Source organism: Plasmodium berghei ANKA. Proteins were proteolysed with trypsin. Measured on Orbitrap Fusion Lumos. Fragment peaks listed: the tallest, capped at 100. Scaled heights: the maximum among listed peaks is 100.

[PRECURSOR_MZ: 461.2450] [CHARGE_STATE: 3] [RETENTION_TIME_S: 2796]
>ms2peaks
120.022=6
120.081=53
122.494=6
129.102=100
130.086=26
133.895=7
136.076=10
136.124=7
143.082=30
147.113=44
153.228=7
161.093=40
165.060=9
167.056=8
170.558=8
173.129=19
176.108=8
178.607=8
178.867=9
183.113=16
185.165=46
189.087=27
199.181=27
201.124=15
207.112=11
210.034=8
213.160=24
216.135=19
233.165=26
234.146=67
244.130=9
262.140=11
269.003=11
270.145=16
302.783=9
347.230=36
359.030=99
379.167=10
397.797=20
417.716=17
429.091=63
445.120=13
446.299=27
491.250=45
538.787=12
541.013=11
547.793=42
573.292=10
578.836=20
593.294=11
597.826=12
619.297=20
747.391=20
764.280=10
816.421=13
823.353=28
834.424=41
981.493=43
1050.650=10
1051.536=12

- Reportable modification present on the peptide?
  No, nothing to report.

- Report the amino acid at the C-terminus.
  Lysine (K)

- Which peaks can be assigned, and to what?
  y1+ at 147.113 | y2+ at 262.140 | y5+ at 619.297 | y6+ at 747.391 | y7+ at 834.424 | y7++ at 417.716 | y8+ at 981.493 | y8++ at 491.250 | y9++ at 547.793 | b2+ at 189.087 | y1-H2O+ at 129.102 | y1-NH3+ at 130.086 | y2-H2O+ at 244.130 | y7-H2O+ at 816.421 | y9-H2O++ at 538.787 | b3-H2O+ at 270.145 | a2+ at 161.093 | Imm-F at 120.081

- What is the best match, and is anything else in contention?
  - STVLFSKDELDK (prob. 0.99)